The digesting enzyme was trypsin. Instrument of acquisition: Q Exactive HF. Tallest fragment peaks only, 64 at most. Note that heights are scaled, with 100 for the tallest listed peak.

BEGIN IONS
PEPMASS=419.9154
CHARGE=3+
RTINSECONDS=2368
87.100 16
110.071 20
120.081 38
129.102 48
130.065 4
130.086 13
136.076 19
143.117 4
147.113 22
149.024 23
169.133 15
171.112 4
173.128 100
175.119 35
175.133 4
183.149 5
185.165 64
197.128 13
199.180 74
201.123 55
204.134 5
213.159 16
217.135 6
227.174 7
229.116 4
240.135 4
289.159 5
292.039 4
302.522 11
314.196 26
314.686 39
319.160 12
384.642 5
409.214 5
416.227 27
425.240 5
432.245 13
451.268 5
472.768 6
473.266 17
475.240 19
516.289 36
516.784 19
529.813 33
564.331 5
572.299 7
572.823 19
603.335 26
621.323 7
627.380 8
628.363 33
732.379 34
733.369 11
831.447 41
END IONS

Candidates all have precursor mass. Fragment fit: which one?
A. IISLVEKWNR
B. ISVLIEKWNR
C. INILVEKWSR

(A)
Matched b and y ions by option: 11 for A, 7 for B and 2 for C.

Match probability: 99%
Peak annotations: 199.180 = a(2), 831.447 = y(6), 516.289 = y(8)^2, 175.119 = y(1), 732.379 = y(5), 416.227 = y(6)^2, 603.335 = y(4), 475.240 = y(3), 572.823 = y(9)^2, 227.174 = b(2), 472.768 = y(7)^2, 289.159 = y(2)